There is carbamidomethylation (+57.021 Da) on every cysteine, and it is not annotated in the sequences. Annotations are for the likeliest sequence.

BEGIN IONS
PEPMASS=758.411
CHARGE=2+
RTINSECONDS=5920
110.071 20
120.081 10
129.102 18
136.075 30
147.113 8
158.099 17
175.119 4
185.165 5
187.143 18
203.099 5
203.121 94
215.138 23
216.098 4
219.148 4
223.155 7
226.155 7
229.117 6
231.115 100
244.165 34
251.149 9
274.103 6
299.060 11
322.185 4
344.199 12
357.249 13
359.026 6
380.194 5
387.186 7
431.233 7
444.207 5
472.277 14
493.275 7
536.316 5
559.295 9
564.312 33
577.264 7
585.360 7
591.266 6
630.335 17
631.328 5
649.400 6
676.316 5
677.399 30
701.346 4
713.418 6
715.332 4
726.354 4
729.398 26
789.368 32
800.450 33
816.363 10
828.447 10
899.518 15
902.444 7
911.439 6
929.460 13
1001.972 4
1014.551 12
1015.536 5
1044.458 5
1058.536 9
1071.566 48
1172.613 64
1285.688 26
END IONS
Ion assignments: y1 +K 147.113 | y2 +P 244.165 | y3 +L 357.249 | y4 +D 472.277 | y5 +I 585.360 | y6 +Q 713.418 | y7 +S 800.450 | y8 +V 899.518 | y9 +D 1014.551 | y10 +G 1071.566 | y11 +T 1172.613 | y12 +I 1285.688 | b2 +MV 231.115 | b3 +I 344.199 | y1-H2O 129.102 | y2-H2O 226.155 | a2 203.121 | int. IT-CO 187.143 | int. IT 215.138 | int. SQ 216.098 | int. TGD 274.103 | int. ITGD 387.186 | int. SQID 444.207
Rank 1: MVITGDVSQIDLPK
Confidence in the match: very strong
Next best: none in contention
Molecular formula: C66H114N16O22S; Calculated mass: 1514.8014 Da; Share of listed intensity explained: 58%; Bond coverage: 12 of 13; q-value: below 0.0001; Neutral mass: 1514.807 Da; Residues whose order the peaks leave open: M1-V2
Likely also present: IDYLTADEEDNYVVAQANAR (3+), giving y1 175.119 | b2 229.117 | y4 431.233 | y5 559.295 | y6 630.335 | y7 729.398

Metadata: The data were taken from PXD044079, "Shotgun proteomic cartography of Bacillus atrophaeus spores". The sample originates from Bacillus atrophaeus ATCC 9372. Conditions of this sample: strain: ATCC 9372; material: spores; extract: SDS-PAGE single band, trypsin digest. The proteins underwent trypsin digestion. For these measurements the instrument was Q Exactive HF.